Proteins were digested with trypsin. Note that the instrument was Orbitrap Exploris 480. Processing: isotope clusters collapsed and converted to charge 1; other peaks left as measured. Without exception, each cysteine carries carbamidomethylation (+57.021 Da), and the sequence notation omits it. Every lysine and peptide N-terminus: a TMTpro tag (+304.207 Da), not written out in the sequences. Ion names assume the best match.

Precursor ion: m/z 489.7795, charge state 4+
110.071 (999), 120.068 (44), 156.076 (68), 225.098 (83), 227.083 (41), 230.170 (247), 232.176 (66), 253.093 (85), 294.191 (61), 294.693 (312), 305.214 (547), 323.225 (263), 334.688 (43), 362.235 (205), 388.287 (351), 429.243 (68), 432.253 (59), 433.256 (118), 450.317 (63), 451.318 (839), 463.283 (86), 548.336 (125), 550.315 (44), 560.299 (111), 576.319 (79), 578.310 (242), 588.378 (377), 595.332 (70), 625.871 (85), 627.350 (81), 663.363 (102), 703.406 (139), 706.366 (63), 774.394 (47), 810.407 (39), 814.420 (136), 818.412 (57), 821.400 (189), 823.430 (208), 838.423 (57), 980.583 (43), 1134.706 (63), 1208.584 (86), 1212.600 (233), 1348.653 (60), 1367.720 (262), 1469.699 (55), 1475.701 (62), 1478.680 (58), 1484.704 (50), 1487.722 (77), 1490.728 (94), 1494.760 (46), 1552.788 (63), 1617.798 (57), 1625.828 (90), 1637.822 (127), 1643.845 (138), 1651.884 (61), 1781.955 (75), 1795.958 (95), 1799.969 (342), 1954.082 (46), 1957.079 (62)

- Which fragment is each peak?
  immonium H: 110.071
int. DH-28: 225.098
int. DH: 253.093
y2^2: 294.693
intact tag: 305.214
b1: 362.235
y1: 451.318
a2: 463.283
int. DK: 548.336
a3: 550.315
b3-18: 560.299
b3: 578.310
y2: 588.378
y5^2: 625.871
b6^2: 627.350
int. DKD: 663.363
y3: 703.406
b4: 706.366
b5: 821.400

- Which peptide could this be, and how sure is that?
    GESQDKDHK (0.99)

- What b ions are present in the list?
  b1, b3, b4, b5 and b6.

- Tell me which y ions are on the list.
  y1, y2, y3 and y5.

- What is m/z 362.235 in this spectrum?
  m/z 362.235 is b1: the first residue (G), charge 1+.

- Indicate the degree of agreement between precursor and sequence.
  m/z (calc) = 489.7796; error = -0.3 ppm.